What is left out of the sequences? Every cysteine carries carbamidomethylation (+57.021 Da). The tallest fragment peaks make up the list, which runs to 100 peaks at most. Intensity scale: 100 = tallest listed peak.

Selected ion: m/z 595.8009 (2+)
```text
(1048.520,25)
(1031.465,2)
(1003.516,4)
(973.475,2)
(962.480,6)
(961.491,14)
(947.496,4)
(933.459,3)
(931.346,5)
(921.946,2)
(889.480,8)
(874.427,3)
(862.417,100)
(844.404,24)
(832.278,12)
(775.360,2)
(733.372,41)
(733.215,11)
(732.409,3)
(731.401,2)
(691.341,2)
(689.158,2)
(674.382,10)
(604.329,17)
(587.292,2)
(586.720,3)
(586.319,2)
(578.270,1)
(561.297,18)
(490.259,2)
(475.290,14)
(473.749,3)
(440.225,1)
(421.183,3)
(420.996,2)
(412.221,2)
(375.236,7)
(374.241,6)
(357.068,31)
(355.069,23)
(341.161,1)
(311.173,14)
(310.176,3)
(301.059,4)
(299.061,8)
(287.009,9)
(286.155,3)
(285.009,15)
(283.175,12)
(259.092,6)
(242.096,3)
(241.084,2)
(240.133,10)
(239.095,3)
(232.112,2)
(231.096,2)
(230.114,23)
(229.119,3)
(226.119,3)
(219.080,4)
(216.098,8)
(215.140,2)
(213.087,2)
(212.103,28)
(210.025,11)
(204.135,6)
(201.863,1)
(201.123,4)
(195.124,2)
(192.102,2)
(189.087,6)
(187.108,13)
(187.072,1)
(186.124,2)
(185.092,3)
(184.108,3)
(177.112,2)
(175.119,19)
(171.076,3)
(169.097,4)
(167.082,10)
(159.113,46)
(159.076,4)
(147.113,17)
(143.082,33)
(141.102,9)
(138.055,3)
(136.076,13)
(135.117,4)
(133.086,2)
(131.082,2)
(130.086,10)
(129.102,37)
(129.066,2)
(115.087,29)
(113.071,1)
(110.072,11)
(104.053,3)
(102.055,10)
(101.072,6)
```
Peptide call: AASVEEETNLK, 99%
Modified residues: none
Bonds covered: 8 of 10
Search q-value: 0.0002
Protein: Major vault protein, putative (Tb10.70.0520, Q38AX5)
Residues: 740-750
Measured neutral mass: 1189.587 Da
Stretches of unproven order: N9-L10
Identified fragments: immonium E = 102.055, a2 = 115.087, y1-H2O = 129.102, y1-NH3 = 130.086, int(AS-CO) = 131.082, b2 = 143.082, y1 = 147.113, int(AS) = 159.076, int(SV-CO) = 159.113, int(SV-H2O) = 169.097, int(SV) = 187.108, int(VE-CO) = 201.123, b3-H2O = 212.103, int(ET-H2O) = 213.087, int(TN) = 216.098, int(VE) = 229.119, b3 = 230.114, int(ET) = 231.096, int(EE-H2O) = 241.084, int(EE) = 259.092, b4-H2O = 311.173, y3 = 374.241, y4 = 475.290, y5-H2O = 586.319, precursor-NH3²⁺ = 587.292, y5 = 604.329, y6 = 733.372, y7-H2O = 844.404, y7 = 862.417, y8 = 961.491, y9 = 1048.520

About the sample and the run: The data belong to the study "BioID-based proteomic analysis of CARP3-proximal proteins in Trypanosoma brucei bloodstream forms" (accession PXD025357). Sample source (organism): Trypanosoma brucei. Sample conditions: material: cells; time: bloodstream form. The digestion used trypsin. Acquisition instrument: Q Exactive. These are deconvoluted peaks, so an ion of higher charge, the precursor included, can appear at its 1+ m/z.